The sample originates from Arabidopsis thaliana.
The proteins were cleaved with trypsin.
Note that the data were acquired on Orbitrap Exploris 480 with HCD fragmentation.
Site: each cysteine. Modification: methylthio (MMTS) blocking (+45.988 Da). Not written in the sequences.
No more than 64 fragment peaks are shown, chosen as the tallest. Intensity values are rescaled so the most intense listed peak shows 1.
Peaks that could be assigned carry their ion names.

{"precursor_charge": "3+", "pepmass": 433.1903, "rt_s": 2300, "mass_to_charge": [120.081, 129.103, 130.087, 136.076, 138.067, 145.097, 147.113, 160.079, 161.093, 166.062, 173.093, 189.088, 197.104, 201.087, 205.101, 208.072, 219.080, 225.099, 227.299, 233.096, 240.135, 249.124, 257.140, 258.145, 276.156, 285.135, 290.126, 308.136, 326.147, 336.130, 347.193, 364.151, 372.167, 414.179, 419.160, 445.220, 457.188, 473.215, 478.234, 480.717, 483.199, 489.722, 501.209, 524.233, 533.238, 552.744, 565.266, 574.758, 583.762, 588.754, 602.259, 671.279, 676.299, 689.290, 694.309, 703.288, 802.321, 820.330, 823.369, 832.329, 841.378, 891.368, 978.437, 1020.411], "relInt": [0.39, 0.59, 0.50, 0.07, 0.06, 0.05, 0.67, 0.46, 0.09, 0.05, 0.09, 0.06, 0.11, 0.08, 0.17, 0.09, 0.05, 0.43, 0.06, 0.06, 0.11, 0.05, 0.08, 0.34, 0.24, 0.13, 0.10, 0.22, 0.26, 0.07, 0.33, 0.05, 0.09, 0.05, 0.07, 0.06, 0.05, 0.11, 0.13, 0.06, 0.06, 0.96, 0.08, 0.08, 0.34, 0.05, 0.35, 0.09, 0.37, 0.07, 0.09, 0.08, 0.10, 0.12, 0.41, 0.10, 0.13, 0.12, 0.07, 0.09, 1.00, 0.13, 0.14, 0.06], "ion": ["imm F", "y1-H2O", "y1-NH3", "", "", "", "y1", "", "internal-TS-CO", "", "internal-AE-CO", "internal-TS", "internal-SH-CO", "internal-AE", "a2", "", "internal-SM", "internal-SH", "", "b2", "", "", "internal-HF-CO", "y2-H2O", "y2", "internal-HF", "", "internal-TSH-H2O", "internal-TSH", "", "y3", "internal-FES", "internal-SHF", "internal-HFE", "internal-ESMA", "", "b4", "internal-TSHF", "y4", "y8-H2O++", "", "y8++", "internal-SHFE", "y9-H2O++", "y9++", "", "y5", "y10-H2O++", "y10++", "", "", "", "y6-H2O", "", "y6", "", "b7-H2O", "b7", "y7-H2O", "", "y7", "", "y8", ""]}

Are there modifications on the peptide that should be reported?
None.

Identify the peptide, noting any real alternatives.
MTSHFESMAEK
Conf.: secure, 99%

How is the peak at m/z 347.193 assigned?
m/z 347.193 is assigned as y3, that is, the last 3 residues (AEK), charge 1+.